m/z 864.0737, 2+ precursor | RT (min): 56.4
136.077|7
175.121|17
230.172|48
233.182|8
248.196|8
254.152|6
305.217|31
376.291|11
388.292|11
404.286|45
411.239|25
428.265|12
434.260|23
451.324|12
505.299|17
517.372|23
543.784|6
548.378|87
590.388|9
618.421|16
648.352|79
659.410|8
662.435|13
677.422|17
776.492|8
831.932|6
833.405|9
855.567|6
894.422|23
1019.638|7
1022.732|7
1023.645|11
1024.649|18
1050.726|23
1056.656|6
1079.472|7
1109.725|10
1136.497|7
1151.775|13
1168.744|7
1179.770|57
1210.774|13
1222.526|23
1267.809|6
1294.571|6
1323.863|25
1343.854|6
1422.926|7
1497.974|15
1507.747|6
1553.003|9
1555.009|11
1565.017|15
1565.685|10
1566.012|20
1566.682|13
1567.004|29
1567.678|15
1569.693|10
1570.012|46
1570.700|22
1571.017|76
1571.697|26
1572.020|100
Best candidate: [+304.2071]-VLTK[+304.2071]EPK[+304.2071]
Estimated confidence: 99%
Next best: none
Modifications: a TMTpro tag on the N-terminus, a TMTpro tag on K4 and a TMTpro tag on K7; Monoisotopic mass: 1726.1174 Da; Precursor error: +8.9 ppm; Share of listed intensity explained: 34%; Observed mass: 1726.133 Da; Order not fixed by the main ion series: none
Fragment ions:
305.217 tag ion
376.291 a1+
404.286 b1+
451.324 y1+
517.372 b2+
548.378 y2+
590.388 b5++
618.421 b3+
659.410 y3-H2O+
662.435 y6++
677.422 y3+
776.492 int. LTK[+304.2071]E
855.567 precursor-NH3++
1022.732 a4+
1050.726 b4+
1109.725 y4+
1151.775 a5+
1179.770 b5+
1210.774 y5+
1323.863 y6+

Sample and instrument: Derived from Mus musculus. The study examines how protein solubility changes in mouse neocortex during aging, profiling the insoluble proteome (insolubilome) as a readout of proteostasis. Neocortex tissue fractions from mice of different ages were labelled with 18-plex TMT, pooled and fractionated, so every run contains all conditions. Experimental condition: run type: fraction series; material: neocortex; fraction: basic pH fraction 30. For digestion, trypsin was used. The spectra come from Orbitrap Exploris 480, and fragmentation was by HCD.